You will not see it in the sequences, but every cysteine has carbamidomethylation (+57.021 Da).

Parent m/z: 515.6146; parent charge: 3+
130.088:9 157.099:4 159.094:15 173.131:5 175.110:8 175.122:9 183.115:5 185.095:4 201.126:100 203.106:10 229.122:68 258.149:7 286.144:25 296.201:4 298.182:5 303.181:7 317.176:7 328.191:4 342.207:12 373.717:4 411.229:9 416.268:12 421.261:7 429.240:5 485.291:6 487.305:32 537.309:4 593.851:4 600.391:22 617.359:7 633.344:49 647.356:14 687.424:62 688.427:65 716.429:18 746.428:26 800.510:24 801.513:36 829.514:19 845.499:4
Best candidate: N[Deamidated]GWIDIVVGGETKR (confidence 0.80)
Explained peaks:
175.12 y1
647.36 y6
746.43 y7
373.72 y7 2+
845.50 y8
537.31 y10 2+
593.85 y11 2+
159.09 Imm-W

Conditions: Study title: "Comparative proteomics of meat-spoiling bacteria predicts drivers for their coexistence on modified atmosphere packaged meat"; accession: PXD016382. The digesting enzyme was trypsin. MS2 spectra: HCD, acquired on Q Exactive HF-X.